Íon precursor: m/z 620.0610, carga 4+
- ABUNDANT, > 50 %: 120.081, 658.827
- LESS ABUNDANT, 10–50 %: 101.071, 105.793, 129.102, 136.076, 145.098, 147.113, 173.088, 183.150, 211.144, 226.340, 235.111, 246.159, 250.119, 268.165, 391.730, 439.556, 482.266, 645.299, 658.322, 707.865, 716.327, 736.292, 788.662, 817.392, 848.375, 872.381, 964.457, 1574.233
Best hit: (+26.02)-ALGISPFHEHAEVVFTANDSGPR
Confidence: 35%
Next best: something else 65%
Annotation: 120.081 Imm-F | 183.150 a2 | 211.144 b2 | 268.165 b3 | 645.299 y6 | 658.322 b12²⁺ | 707.865 b13²⁺ | 716.327 y7 | 817.392 y8 | 964.457 y9

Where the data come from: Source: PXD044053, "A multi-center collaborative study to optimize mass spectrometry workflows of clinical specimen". The sample was obtained from Homo sapiens. Digested with trypsin. Fragmentation method: HCD.